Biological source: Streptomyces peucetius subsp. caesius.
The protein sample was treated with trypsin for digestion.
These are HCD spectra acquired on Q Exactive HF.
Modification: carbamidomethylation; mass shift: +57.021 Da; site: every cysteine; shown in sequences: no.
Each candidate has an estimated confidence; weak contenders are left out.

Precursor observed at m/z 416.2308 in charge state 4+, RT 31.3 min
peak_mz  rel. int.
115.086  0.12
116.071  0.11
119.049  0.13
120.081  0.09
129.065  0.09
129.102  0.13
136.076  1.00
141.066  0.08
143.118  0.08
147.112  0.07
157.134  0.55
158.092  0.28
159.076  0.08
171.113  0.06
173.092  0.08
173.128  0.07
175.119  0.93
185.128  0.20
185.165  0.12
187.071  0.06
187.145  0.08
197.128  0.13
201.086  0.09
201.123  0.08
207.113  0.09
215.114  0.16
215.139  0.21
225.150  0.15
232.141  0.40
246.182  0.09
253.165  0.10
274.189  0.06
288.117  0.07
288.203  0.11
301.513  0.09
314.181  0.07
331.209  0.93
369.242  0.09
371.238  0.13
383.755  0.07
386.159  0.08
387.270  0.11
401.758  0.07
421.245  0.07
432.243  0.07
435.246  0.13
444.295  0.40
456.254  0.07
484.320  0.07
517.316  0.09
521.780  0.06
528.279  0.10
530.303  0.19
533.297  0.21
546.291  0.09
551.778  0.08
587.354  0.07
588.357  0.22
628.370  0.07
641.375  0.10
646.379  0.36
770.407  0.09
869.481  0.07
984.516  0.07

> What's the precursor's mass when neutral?
The calculation (m/z − 1.00728) × 4 returns 1660.894 Da.

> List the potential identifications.
  LRGEGKEVDAYIVGR, probability 0.99

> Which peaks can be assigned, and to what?
Imm-Y 136.076 | y1-NH3 158.092 | int(GE-CO) 159.076 | y1 175.119 | int(GE) 187.071 | y2-NH3 215.114 | y2 232.141 | b2-NH3 253.165 | y3-NH3 314.181 | y3 331.209 | b8 2+ 435.246 | y4 444.295 | b4 456.254 | b10 2+ 528.279 | b6 641.375 | b8 869.481 | b9 984.516